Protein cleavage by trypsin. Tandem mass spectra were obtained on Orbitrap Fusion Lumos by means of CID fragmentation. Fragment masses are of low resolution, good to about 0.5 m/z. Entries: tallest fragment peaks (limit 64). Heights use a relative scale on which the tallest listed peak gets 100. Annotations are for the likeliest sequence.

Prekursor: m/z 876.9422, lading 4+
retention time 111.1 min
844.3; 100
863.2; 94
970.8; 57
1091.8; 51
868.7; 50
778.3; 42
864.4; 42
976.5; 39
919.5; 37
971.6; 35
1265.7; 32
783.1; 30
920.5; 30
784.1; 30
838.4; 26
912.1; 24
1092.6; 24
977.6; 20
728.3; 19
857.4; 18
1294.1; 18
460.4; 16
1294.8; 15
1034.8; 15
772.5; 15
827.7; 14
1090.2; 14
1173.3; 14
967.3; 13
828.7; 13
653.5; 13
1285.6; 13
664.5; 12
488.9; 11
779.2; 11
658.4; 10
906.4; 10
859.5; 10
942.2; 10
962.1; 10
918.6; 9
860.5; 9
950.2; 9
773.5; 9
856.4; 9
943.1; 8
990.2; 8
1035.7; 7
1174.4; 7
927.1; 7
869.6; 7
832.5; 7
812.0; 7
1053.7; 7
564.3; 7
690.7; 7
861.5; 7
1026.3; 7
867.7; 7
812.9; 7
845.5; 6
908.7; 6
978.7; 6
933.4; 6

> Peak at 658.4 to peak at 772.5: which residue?
The interval measures 114.1 and matches asparagine (N), residue mass 114.0.

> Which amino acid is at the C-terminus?
Lysine [K].

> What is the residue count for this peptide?
28 residues in total.

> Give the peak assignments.
564.3 (y(8)++), 664.5 (y(10)++ +SL), 778.3 (y(12)++ +NL), 827.7 (y(13)++ +V), 942.2 (y(15)++ +QT), 970.8 (y(16)++ +G), 1034.8 (y(17)++ +Q), 1091.8 (y(18)++ +N), 728.3 (y(18)+++), 1173.3 (y(19)++ +Y), 1294.1 (y(22)++ +GPS), 863.2 (y(22)+++), 912.1 (y(23)+++ +F), 950.2 (y(24)+++ +N), 658.4 (b(4)), 772.5 (b(5) +N), 919.5 (b(6) +F), 976.5 (b(7) +G), 967.3 (b(16)-H2O++), 1294.8 (b(22)-H2O++), 773.5 (b(5) M+1), 977.6 (b(7) M+1)

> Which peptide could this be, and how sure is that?
(+229.16)-DANQNFGPSYNQGQTVNLSLDLTHNNGK(+229.16)
Match confidence: 99%
Could also be: -

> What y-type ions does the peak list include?
y8, y10, y12, y13, y15, y16, y17, y18, y19, y22, y23 and y24.

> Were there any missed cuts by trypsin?
Zero.

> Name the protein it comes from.
Rho GTPase-activating protein 12 (ARHGAP12, Q8IWW6), residues 131 to 158.

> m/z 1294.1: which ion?
The peak at m/z 1294.1 comes from y(22)++, that is, the last 22 residues (GPSYNQGQTVNLSLDLTHNNGK), charge 2+.